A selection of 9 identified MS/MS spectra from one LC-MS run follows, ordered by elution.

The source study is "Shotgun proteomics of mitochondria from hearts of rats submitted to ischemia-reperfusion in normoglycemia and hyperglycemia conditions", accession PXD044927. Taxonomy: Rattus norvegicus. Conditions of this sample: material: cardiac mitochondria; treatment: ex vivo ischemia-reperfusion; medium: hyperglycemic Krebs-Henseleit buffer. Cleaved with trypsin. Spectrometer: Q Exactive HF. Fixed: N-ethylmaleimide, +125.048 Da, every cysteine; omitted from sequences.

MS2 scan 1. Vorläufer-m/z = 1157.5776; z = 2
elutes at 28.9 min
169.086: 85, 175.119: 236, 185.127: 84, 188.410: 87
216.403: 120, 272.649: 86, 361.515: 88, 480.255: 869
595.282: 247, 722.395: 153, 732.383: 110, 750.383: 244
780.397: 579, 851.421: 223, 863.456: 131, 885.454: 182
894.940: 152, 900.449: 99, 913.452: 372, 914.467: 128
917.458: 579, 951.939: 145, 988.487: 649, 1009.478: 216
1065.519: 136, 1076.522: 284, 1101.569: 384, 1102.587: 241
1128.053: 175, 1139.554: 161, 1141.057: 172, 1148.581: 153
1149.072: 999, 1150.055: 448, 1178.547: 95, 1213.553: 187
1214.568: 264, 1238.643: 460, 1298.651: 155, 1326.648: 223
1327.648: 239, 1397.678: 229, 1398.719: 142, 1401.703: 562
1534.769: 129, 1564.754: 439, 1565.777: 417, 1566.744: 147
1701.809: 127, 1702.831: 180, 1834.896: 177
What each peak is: 1149.072 (parent-NH3 2+), 480.255 (y4), 988.487 (y9), 780.397 (y7), 917.458 (y8), 1401.703 (y12), 1238.643 (y11), 1564.754 (y13), 1101.569 (y10), 913.452 (b8), 1076.522 (b9), 595.282 (y5), 750.383 (b7), 1327.648 (b11 13C), 175.119 (y1), 1397.678 (b12), 1326.648 (b11), 851.421 (y14 2+), 1213.553 (b10), 885.454 (a8), 1702.831 (b15-NH3), 1834.896 (b16), 1148.581 (parent-H2O 2+), 722.395 (a7), 894.940 (y15 2+), 951.939 (y16 2+), 1065.519 (y18 2+), 1534.769 (b13), 1701.809 (y14), 732.383 (b7-H2O), 900.449 (y8-NH3), 185.127 (b2)
Likeliest peptide: ALLNNSHYYHLAHGKDFASR (0.99)
Modified residues: none
Theoretical neutral mass: 2313.1403 Da
Bonds covered: 14 of 19
Order not shown by the fragments: A1-L2, L3-N4, G14-K15, F17-S19

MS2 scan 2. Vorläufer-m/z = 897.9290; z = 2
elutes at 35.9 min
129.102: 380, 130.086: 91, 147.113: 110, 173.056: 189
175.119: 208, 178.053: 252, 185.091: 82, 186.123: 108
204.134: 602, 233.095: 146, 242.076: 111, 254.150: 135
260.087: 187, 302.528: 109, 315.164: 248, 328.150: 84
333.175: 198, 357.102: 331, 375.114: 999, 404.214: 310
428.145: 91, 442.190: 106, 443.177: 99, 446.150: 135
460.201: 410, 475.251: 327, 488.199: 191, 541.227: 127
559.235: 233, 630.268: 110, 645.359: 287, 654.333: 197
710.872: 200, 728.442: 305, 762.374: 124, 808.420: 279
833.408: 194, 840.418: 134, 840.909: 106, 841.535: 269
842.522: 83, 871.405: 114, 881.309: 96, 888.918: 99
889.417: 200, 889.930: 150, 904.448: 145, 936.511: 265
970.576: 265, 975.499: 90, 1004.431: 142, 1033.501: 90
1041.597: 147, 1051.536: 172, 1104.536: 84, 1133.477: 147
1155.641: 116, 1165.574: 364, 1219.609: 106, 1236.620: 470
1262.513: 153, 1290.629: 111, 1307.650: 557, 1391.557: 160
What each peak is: 375.114 (b4), 204.134 (y2), 1307.650 (y13), 1236.620 (y12), 460.201 (a5), 129.102 (y1-H2O), 1165.574 (y11), 357.102 (b4-H2O), 475.251 (y5), 404.214 (y4), 645.359 (y7), 808.420 (y8), 936.511 (y9), 315.164 (y3-H2O), 559.235 (b6), 710.872 (y14 2+), 889.417 (parent-NH3 2+), 333.175 (y3), 654.333 (y13 2+), 488.199 (b5), 173.056 (b2), 260.087 (b3), 1051.536 (y10), 1133.477 (b11-NH3), 840.418 (y17 2+), 541.227 (b6-H2O), 1290.629 (y13-NH3), 242.076 (b3-H2O), 630.268 (b7), 147.113 (y1), 186.123 (y2-H2O), 888.918 (parent-H2O 2+), 130.086 (y1-NH3)
Likeliest peptide: DGSDIAANDKYGLAAEGK (0.99)
Modified residues: none
Theoretical neutral mass: 1793.8432 Da
Bonds covered: 16 of 17
Order not shown by the fragments: G12-L13

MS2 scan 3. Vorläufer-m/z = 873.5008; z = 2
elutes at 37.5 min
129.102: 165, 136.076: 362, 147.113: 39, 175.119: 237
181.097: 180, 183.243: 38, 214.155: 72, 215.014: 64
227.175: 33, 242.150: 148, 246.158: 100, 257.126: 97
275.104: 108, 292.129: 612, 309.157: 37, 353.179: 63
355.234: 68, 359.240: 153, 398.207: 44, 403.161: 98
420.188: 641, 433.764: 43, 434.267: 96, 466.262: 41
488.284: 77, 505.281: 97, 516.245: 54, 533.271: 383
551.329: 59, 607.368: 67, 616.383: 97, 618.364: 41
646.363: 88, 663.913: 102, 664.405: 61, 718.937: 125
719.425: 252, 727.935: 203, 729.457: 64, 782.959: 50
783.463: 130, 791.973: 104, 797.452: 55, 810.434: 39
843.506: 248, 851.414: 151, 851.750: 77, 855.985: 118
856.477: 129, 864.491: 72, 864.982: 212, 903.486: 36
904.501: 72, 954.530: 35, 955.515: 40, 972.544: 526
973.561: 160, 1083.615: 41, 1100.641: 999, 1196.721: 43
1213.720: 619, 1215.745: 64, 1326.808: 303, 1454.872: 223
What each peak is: 1100.641 (y9), 420.188 (b3), 1213.720 (y10), 292.129 (b2), 972.544 (y8), 533.271 (b4), 136.076 (imm(Y)), 1326.808 (y11), 719.425 (y12-NH3 2+), 843.506 (y7), 175.119 (y1), 1454.872 (y12), 864.982 (parent-NH3 2+), 727.935 (y12 2+), 359.240 (y3), 242.150 (internal-QL), 783.463 (y13-NH3 2+), 718.937 (y12-H2O 2+), 275.104 (b2-NH3), 791.973 (y13 2+), 663.913 (y11 2+), 246.158 (y2), 403.161 (b3-NH3), 616.383 (y5), 257.126 (internal-QQ), 646.363 (b5), 488.284 (y4), 864.491 (parent-H2O 2+), 214.155 (internal-QL-CO), 355.234 (internal-QLI), 607.368 (y10 2+), 729.457 (y6), 516.245 (b4-NH3), 782.959 (y13-H2O 2+), 1196.721 (y10-NH3), 1083.615 (y9-NH3), 618.364 (a5), 955.515 (y8-NH3), 903.486 (b7), 954.530 (y8-H2O), 227.175 (internal-LI)
Likeliest peptide: YQQLIKENLKEIAR (0.99)
Modified residues: none
Theoretical neutral mass: 1744.9836 Da
Bonds covered: 13 of 13
Order not shown by the fragments: none

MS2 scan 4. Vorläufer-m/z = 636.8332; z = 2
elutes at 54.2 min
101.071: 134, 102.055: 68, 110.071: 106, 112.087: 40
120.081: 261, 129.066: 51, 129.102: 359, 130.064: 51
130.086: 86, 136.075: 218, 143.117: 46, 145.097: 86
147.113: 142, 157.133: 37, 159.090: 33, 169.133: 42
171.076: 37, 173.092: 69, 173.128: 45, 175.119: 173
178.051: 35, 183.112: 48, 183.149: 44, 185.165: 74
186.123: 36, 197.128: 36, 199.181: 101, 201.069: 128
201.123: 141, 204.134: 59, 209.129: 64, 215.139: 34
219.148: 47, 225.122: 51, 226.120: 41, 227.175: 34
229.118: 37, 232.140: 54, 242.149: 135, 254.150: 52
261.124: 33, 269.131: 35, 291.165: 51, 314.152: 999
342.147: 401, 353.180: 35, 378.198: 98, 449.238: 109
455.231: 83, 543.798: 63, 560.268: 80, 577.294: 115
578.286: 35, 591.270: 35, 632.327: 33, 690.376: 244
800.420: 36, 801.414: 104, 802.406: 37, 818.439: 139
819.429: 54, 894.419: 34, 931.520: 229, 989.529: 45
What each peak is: 314.152 (a2), 342.147 (b2), 129.102 (y1-H2O), 690.376 (y7), 931.520 (y9), 147.113 (y1), 818.439 (y8), 242.149 (internal-LQ), 101.071 (imm(Q)), 201.069 (a1), 577.294 (y6), 449.238 (y5), 801.414 (y8-NH3), 199.181 (internal-LL-CO), 378.198 (y4), 130.086 (y1-NH3), 455.231 (b3), 560.268 (y6-NH3), 204.134 (y2), 291.165 (y3), 225.122 (y5 2+), 186.123 (y2-H2O), 800.420 (y8-H2O), 227.175 (internal-LL)
Likeliest peptide: CLLQIQASSGK (0.99)
Modified residues: only the fixed ones
Theoretical neutral mass: 1271.6544 Da
Bonds covered: 9 of 10
Order not shown by the fragments: C1-L2

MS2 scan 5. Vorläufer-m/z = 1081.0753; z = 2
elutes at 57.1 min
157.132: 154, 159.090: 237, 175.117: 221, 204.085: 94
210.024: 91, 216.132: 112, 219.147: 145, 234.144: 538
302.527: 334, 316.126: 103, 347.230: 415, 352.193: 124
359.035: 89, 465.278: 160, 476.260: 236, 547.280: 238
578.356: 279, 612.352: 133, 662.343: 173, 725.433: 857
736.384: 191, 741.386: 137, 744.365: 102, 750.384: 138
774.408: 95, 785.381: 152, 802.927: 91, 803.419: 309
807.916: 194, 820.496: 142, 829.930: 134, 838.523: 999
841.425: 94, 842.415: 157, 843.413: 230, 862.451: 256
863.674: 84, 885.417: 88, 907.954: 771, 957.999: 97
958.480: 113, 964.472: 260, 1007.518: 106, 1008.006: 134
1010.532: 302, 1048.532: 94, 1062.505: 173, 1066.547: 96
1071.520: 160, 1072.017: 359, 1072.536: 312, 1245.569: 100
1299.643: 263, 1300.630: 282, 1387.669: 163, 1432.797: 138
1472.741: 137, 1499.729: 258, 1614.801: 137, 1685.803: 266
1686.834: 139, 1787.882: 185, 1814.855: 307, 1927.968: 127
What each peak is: 907.954 (b16 2+), 234.144 (y2), 347.230 (y3), 1072.536 (parent-NH3 2+), 1814.855 (b16), 1299.643 (b12), 964.472 (b17 2+), 862.451 (y7), 547.280 (b5), 159.090 (imm(W)), 476.260 (y4), 843.413 (b15 2+), 807.916 (y14 2+), 662.343 (y5), 1387.669 (y12), 219.147 (a2), 750.384 (b14 2+), 741.386 (b14-H2O 2+), 1614.801 (y14), 1008.006 (b18 2+), 1927.968 (b17), 216.132 (y2-H2O), 1007.518 (y18 2+), 957.999 (y17 2+), 774.408 (b7), 885.417 (y16-NH3 2+)
Likeliest peptide: FVKGDARPAEIDSLWEISK (0.90)
Modified residues: none
Theoretical neutral mass: 2160.1215 Da
Bonds covered: 10 of 18
Order not shown by the fragments: K3-D5, A6-R7, P8-D12, S13-L14

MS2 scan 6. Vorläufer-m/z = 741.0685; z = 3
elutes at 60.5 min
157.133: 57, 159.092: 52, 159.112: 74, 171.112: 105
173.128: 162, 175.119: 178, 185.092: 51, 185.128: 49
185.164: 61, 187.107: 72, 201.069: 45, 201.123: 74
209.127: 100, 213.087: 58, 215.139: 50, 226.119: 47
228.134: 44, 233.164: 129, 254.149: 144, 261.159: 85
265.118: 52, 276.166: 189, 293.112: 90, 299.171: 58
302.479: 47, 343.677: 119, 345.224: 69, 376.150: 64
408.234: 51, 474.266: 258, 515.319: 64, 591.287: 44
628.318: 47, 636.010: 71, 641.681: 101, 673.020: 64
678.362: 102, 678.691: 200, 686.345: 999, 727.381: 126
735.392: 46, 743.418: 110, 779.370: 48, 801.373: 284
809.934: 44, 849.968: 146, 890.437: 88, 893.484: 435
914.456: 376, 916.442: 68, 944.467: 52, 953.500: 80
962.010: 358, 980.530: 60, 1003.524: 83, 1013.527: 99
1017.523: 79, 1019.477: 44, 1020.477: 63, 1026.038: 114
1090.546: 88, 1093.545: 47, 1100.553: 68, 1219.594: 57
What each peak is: 893.484 (y15 2+), 962.010 (y16 2+), 276.166 (y2), 175.119 (y1), 849.968 (y14 2+), 1026.038 (y17 2+), 743.418 (y12 2+), 171.112 (b2), 641.681 (y16 3+), 953.500 (y16-NH3 2+), 1017.523 (y17-NH3 2+), 299.171 (b3), 159.092 (imm(W)), 735.392 (parent-NH3 3+), 591.287 (y4)
Likeliest peptide: AVQHSNVVINLIGREWETR (0.90)
Modified residues: none
Theoretical neutral mass: 2220.1763 Da
Bonds covered: 8 of 18
Order not shown by the fragments: A1-V2, N6-V7, V8-E15, W16-E17

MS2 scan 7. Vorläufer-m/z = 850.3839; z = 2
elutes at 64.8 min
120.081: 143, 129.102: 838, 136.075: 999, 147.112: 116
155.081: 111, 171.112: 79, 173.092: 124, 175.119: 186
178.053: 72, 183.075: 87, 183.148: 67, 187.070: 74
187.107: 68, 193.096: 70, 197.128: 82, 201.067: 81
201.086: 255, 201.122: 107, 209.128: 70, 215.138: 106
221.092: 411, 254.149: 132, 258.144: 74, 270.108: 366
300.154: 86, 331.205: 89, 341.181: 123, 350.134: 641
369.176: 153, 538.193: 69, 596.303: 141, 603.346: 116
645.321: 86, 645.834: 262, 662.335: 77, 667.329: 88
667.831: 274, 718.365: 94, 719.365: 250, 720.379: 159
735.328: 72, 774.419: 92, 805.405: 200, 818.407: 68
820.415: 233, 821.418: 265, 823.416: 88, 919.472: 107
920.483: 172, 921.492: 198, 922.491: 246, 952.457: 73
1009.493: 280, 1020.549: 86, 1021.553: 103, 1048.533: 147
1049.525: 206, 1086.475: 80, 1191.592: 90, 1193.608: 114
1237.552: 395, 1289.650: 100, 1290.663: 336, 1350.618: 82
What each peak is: 136.075 (imm(Y)), 129.102 (y1-H2O), 350.134 (b3), 221.092 (b2), 1237.552 (y10), 1009.493 (y9), 805.405 (y7), 120.081 (imm(F)), 147.112 (y1), 603.346 (y5), 718.365 (y6), 300.154 (internal-GEI), 1350.618 (y11), 258.144 (y2-NH3), 193.096 (a2)
Likeliest peptide: YGEICGFSDTNLQK (0.99)
Modified residues: only the fixed ones
Theoretical neutral mass: 1698.7559 Da
Bonds covered: 8 of 13
Order not shown by the fragments: Y1-G2, G6-F7, T10-Q13

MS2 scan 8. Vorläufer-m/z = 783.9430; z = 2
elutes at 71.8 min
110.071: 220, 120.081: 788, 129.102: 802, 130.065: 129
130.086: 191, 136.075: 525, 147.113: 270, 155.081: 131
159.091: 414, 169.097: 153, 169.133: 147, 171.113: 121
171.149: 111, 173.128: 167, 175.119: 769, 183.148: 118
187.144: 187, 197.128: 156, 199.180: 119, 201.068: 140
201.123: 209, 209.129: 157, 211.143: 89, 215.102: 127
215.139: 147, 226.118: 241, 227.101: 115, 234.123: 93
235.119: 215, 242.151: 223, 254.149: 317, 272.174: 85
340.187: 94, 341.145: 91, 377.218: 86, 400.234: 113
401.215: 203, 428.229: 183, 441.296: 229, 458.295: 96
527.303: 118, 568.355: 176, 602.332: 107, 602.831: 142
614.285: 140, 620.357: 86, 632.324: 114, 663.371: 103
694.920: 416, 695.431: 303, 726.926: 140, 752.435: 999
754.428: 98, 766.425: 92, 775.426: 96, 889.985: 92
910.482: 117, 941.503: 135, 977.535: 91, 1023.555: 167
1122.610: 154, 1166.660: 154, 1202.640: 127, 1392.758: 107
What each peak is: 175.119 (y1), 159.091 (imm(W)), 242.151 (b3), 401.215 (y3), 428.229 (b4), 1023.555 (y8-NH3), 1166.660 (b10), 527.303 (b5), 910.482 (y7-NH3), 400.234 (a4), 1392.758 (b12), 663.371 (y10 2+), 775.426 (parent-NH3 2+)
Likeliest peptide: GALWVLEQLRPER (0.90)
Modified residues: none
Theoretical neutral mass: 1565.8678 Da
Bonds covered: 5 of 12
Order not shown by the fragments: G1-L3, L6-R10, P11-E12

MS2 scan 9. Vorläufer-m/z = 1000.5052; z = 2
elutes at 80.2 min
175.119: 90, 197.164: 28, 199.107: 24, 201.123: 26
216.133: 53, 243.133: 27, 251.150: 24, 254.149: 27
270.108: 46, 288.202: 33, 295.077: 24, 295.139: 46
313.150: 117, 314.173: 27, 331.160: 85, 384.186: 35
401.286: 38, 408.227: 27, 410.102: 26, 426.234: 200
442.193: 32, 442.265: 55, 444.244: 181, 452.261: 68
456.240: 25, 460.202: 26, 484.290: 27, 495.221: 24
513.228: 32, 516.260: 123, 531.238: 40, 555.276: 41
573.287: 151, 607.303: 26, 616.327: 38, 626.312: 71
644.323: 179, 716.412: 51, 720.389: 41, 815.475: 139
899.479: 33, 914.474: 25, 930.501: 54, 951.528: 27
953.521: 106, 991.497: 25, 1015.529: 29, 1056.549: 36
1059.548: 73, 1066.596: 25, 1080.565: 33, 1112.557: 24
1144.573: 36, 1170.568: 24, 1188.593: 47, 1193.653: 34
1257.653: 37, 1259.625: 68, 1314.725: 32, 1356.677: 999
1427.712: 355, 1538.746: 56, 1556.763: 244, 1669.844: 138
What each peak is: 1356.677 (y11), 1427.712 (y12), 1556.763 (y13), 426.234 (b4-H2O), 444.244 (b4), 644.323 (b6), 573.287 (b5), 815.475 (y6), 1669.844 (y14), 313.150 (b3-H2O), 175.119 (y1), 331.160 (b3), 1059.548 (y8), 626.312 (b6-H2O), 1259.625 (y10), 1538.746 (y13-H2O), 442.265 (internal-KLEA), 930.501 (y7), 216.133 (internal-SK), 716.412 (y5), 1188.593 (y9), 555.276 (b5-H2O), 616.327 (a6), 401.286 (y3), 288.202 (y2), 899.479 (y15 2+), 314.173 (internal-LEA), 243.133 (internal-LE), 991.497 (parent-H2O 2+), 1170.568 (y9-H2O)
Likeliest peptide: DSKLEAPAEEDVWEILR (0.99)
Modified residues: none
Theoretical neutral mass: 1998.9898 Da
Bonds covered: 14 of 16
Order not shown by the fragments: D1-S2, W13-E14